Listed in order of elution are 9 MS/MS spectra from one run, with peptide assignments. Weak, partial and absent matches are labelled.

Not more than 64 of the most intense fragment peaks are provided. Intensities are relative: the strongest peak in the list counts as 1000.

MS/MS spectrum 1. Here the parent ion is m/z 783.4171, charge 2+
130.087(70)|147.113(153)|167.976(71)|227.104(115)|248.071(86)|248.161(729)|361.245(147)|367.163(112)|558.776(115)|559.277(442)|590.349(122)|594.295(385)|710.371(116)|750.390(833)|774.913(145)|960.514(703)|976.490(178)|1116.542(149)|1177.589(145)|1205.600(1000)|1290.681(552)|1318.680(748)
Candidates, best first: {"[Carbamidomethyl]-RPGPPSTPEASAITK": 0.30}
Identified fragments: 130.087 (y(1)-NH3) | 147.113 (y(1)) | 227.104 (internal PE) | 248.161 (y(2)) | 361.245 (y(3)) | 558.776 (b(11)-H2O^2) | 559.277 (b(11)-NH3^2) | 590.349 (y(6)) | 594.295 (b(12)-H2O^2) | 710.371 (b(14)^2) | 750.390 (b(7)) | 774.913 (parent-NH3^2) | 976.490 (b(9)) | 1116.542 (b(11)-H2O) | 1205.600 (b(12)) | 1290.681 (a(13)) | 1318.680 (b(13))

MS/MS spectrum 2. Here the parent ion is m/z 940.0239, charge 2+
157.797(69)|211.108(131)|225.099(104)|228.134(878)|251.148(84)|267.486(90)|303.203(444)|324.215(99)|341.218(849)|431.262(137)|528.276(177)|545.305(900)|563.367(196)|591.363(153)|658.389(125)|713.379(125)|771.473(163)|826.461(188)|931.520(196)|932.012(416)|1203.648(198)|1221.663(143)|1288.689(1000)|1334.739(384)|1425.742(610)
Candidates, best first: {"VQLLHSQNTSLINQK[Formyl]K": 0.90}
Modified residues: formylation on K15
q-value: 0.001
Stretches of unproven order: V1-Q2, S6-S10, K15-K16
Identified fragments: 211.108 (b(2)-NH3) | 225.099 (internal HS) | 228.134 (b(2)) | 251.148 (internal LH) | 303.203 (y(2)) | 341.218 (b(3)) | 431.262 (y(3)) | 528.276 (y(4)-NH3) | 545.305 (y(4)) | 563.367 (a(5)) | 591.363 (b(5)) | 658.389 (y(5)) | 713.379 (y(12)^2) | 771.473 (y(6)) | 826.461 (y(14)^2) | 1203.648 (b(11)-H2O) | 1221.663 (b(11)) | 1288.689 (y(11)) | 1334.739 (b(12)) | 1425.742 (y(12))

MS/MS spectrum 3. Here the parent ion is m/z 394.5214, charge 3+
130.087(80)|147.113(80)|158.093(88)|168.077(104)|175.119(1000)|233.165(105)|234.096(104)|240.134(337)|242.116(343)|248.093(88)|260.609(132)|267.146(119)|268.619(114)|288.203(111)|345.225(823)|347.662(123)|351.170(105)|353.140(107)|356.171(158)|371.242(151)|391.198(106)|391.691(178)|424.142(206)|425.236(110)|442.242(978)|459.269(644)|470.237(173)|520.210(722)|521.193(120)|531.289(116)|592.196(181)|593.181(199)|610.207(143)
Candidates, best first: {"QGVDADINGLR + an aluminium ion in place of three protons (+23.958 Da) (site open)": 0.90}
Identified fragments: 158.093 (a(2)) | 168.077 (b(2)-H2O) | 175.119 (y(1)) | 267.146 (b(3)-H2O) | 288.203 (y(2)) | 345.225 (y(3)) | 347.662 (y(6)-NH3^2) | 356.171 (y(6)^2) | 391.691 (y(7)^2) | 424.142 (internal D[Cation:Al]ING) | 442.242 (y(4)-NH3) | 459.269 (y(4)) | 592.196 (b(6)-H2O) | 593.181 (b(6)-NH3) | 610.207 (b(6))

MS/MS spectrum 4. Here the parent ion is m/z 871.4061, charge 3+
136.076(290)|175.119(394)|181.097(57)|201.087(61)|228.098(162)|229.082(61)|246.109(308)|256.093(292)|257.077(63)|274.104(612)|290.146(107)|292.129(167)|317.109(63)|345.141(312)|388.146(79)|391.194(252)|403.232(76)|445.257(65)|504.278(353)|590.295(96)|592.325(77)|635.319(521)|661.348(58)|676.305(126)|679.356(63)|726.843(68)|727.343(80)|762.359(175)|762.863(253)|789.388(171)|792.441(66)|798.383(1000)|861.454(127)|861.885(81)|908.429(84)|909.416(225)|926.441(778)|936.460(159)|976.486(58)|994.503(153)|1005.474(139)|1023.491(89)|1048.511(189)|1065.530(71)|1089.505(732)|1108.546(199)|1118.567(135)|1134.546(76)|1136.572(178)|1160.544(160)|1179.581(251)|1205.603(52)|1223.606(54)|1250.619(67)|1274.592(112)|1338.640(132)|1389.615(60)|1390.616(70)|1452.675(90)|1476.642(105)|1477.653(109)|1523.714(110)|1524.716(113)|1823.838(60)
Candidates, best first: {"SE[Carbamidomethyl]APPHIFSISDNAYQYMLTDR": 0.35, "[Carbamidomethyl]-SEAPPHIFSISDNAYQYMLTDR": 0.30}
Identified fragments for the first candidate: 136.076 (imm Y) | 175.119 (y(1)) | 246.109 (a(2)) | 256.093 (b(2)-H2O) | 274.104 (b(2)) | 290.146 (y(2)) | 292.129 (internal YQ) | 317.109 (internal SDN) | 345.141 (b(3)) | 388.146 (internal SDNA) | 391.194 (y(3)) | 445.257 (internal PPHI) | 504.278 (y(4)) | 592.325 (internal PPHIF) | 635.319 (y(5)) | 676.305 (b(6)) | 679.356 (internal PPHIFS) | 726.843 (b(13)^2) | 727.343 (b(13)^2 13C) | 762.359 (b(14)^2) | 762.863 (b(14)^2 13C) | 789.388 (b(7)) | 798.383 (y(6)) | 908.429 (y(7)-H2O) | 909.416 (y(7)-NH3) | 926.441 (y(7)) | 936.460 (b(8)) | 1005.474 (b(9)-H2O) | 1023.491 (b(9)) | 1089.505 (y(8)) | 1118.567 (b(10)-H2O) | 1134.546 (y(19)^2) | 1136.572 (b(10)) | 1160.544 (y(9)) | 1205.603 (b(11)-H2O) | 1223.606 (b(11)) | 1274.592 (y(10)) | 1338.640 (b(12)) | 1389.615 (y(11)) | 1390.616 (y(11) 13C) | 1452.675 (b(13)) | 1476.642 (y(12)) | 1477.653 (y(12) 13C) | 1523.714 (b(14)) | 1524.716 (b(14) 13C) | 1823.838 (y(15))

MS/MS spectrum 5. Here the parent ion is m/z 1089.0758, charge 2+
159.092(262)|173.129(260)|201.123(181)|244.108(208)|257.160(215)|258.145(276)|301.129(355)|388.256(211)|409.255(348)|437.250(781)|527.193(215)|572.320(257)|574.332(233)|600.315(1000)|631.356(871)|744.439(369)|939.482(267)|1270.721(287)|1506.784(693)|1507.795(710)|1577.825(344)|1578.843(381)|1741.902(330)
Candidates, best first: {"SLVHYAGTVDYNILGWLQK": 0.99}
Modified residues: none
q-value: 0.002
Stretches of unproven order: S1-L2, G7-I13, L17-K19
Identified fragments: 159.092 (imm W) | 173.129 (a(2)) | 201.123 (b(2)) | 244.108 (internal GW) | 257.160 (y(2)-H2O) | 258.145 (y(2)-NH3) | 301.129 (internal HY) | 388.256 (y(3)) | 409.255 (a(4)) | 437.250 (b(4)) | 572.320 (a(5)) | 574.332 (y(4)) | 600.315 (b(5)) | 631.356 (y(5)) | 744.439 (y(6)) | 939.482 (y(16)^2) | 1506.784 (y(13)) | 1507.795 (y(13) 13C) | 1577.825 (y(14))

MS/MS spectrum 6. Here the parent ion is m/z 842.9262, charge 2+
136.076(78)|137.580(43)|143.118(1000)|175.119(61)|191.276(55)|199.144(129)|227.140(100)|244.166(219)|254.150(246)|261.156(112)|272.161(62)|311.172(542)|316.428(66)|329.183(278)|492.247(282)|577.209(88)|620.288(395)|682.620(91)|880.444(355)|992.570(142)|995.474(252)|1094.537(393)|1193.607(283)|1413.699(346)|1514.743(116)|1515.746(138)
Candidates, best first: {"[Carbamidomethyl]-ITGYVVDFLTEENK": 0.85}
Modified residues: carbamidomethylation on the N-terminus
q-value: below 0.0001
Stretches of unproven order: F8-L9, T10-E12, N13-K14
Identified fragments: 136.076 (imm Y) | 143.118 (a(1)) | 199.144 (internal VV) | 244.166 (a(2)) | 254.150 (b(2)-H2O) | 261.156 (y(2)) | 272.161 (b(2)) | 311.172 (b(3)-H2O) | 329.183 (b(3)) | 492.247 (b(4)) | 620.288 (y(5)) | 880.444 (y(7)) | 995.474 (y(8)) | 1094.537 (y(9)) | 1193.607 (y(10)) | 1413.699 (y(12)) | 1514.743 (y(13)) | 1515.746 (y(13) 13C)

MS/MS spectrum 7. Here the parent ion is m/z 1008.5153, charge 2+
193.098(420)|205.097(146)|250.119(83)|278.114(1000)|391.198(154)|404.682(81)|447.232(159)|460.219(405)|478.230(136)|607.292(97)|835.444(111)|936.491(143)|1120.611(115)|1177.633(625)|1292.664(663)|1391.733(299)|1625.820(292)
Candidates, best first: {"[Carbamidomethyl]-YGISFVDGLATFQISNAR": 0.75}
Identified fragments: 193.098 (a(1)) | 250.119 (a(2)) | 278.114 (b(2)) | 391.198 (b(3)) | 447.232 (y(4)) | 460.219 (b(4)-H2O) | 478.230 (b(4)) | 607.292 (b(5)-H2O) | 835.444 (y(7)) | 936.491 (y(8)) | 1120.611 (y(10)) | 1177.633 (y(11)) | 1292.664 (y(12)) | 1391.733 (y(13)) | 1625.820 (y(15))

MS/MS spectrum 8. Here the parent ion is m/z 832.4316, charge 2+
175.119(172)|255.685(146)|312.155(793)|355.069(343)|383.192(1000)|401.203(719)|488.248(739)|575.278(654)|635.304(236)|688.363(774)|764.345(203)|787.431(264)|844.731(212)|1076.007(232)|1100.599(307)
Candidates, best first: {"[Formyl]-TISAYAELVISPSER": 0.90}
Modified residues: formylation on the N-terminus
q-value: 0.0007
Stretches of unproven order: T1-A4, P12-E14
Identified fragments: 175.119 (y(1)) | 312.155 (b(3)-H2O) | 383.192 (b(4)-H2O) | 401.203 (b(4)) | 488.248 (y(4)) | 575.278 (y(5)) | 635.304 (b(6)) | 688.363 (y(6)) | 764.345 (b(7)) | 787.431 (y(7)) | 1100.599 (y(10))

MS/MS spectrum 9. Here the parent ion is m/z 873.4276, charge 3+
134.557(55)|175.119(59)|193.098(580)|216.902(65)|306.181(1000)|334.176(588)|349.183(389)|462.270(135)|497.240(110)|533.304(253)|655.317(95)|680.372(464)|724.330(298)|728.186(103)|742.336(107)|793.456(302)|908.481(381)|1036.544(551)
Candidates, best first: {"[Carbamidomethyl]-YLYSASIDLNDGNVQDIFALSSR": 0.70}
Identified fragments: 175.119 (y(1)) | 193.098 (a(1)) | 306.181 (a(2)) | 334.176 (b(2)) | 349.183 (y(3)) | 462.270 (y(4)) | 497.240 (b(3)) | 533.304 (y(5)) | 680.372 (y(6)) | 724.330 (b(6)-H2O) | 742.336 (b(6)) | 793.456 (y(7)) | 908.481 (y(8)) | 1036.544 (y(9))

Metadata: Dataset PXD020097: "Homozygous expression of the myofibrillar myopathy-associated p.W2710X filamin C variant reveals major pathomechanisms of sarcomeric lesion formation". Derived from Mus musculus. Experimental condition: material: soleus muscle fiber sarcoplasm, laser-microdissected; extract: tryptic digest. Protease: trypsin. MS instrument: Q Exactive.